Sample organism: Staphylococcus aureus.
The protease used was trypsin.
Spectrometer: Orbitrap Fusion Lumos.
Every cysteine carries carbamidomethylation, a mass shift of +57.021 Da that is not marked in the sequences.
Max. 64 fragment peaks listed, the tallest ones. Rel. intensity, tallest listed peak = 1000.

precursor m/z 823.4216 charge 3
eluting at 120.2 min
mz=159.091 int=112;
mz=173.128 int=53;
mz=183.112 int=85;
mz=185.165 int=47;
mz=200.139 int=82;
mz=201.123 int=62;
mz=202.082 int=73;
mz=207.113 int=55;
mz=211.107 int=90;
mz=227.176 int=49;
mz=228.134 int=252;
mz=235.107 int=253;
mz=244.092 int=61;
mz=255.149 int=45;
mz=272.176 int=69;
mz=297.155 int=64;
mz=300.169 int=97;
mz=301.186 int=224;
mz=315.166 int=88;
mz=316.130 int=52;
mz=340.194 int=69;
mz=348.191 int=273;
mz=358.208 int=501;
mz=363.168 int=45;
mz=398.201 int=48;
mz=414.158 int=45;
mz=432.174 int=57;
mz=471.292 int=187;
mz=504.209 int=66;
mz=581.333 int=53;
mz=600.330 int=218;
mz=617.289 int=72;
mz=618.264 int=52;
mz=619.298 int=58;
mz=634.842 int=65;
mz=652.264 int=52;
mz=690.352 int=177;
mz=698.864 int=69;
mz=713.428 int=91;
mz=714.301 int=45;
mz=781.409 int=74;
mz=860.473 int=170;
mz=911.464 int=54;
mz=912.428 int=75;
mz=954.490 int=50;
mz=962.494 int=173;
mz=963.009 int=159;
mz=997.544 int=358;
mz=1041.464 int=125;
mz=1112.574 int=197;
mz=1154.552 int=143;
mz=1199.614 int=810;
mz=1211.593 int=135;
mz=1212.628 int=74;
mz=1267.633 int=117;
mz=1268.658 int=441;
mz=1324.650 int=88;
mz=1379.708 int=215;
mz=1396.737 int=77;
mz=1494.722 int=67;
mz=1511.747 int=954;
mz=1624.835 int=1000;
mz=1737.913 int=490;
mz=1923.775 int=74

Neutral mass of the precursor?
The value is 2467.243 Da, the product of (m/z − 1.00728) and 3.

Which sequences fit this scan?
INSTEWLIDQGVDHFIEIGPGK
Posterior probability: 99%
Runners-up: none

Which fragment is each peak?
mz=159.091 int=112 imm(W);
mz=173.128 int=53 ?;
mz=183.112 int=85 ?;
mz=185.165 int=47 ?;
mz=200.139 int=82 a2;
mz=201.123 int=62 ?;
mz=202.082 int=73 internal-NS;
mz=207.113 int=55 ?;
mz=211.107 int=90 b2-NH3;
mz=227.176 int=49 internal-LI;
mz=228.134 int=252 b2;
mz=235.107 int=253 ?;
mz=244.092 int=61 internal-DQ;
mz=255.149 int=45 ?;
mz=272.176 int=69 internal-WL-CO;
mz=297.155 int=64 b3-H2O;
mz=300.169 int=97 internal-WL;
mz=301.186 int=224 y3;
mz=315.166 int=88 b3;
mz=316.130 int=52 internal-EW;
mz=340.194 int=69 ?;
mz=348.191 int=273 ?;
mz=358.208 int=501 y4;
mz=363.168 int=45 ?;
mz=398.201 int=48 b4-H2O;
mz=414.158 int=45 ?;
mz=432.174 int=57 internal-NSTE;
mz=471.292 int=187 y5;
mz=504.209 int=66 internal-STEW;
mz=581.333 int=53 ?;
mz=600.330 int=218 y6;
mz=617.289 int=72 ?;
mz=618.264 int=52 ?;
mz=619.298 int=58 ?;
mz=634.842 int=65 y12++;
mz=652.264 int=52 ?;
mz=690.352 int=177 y13-NH3++;
mz=698.864 int=69 y13++;
mz=713.428 int=91 y7;
mz=714.301 int=45 b6-NH3;
mz=781.409 int=74 ?;
mz=860.473 int=170 ?;
mz=911.464 int=54 ?;
mz=912.428 int=75 ?;
mz=954.490 int=50 ?;
mz=962.494 int=173 y17++;
mz=963.009 int=159 ?;
mz=997.544 int=358 y9;
mz=1041.464 int=125 ?;
mz=1112.574 int=197 y10;
mz=1154.552 int=143 ?;
mz=1199.614 int=810 ?;
mz=1211.593 int=135 ?;
mz=1212.628 int=74 ?;
mz=1267.633 int=117 ?;
mz=1268.658 int=441 y12;
mz=1324.650 int=88 ?;
mz=1379.708 int=215 y13-NH3;
mz=1396.737 int=77 y13;
mz=1494.722 int=67 y14-NH3;
mz=1511.747 int=954 y14;
mz=1624.835 int=1000 y15;
mz=1737.913 int=490 y16;
mz=1923.775 int=74 ?

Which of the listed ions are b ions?
b2 and b3.

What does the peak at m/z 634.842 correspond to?
At m/z 634.842: y12++, corresponding to the last 12 residues (GVDHFIEIGPGK), charge 2+.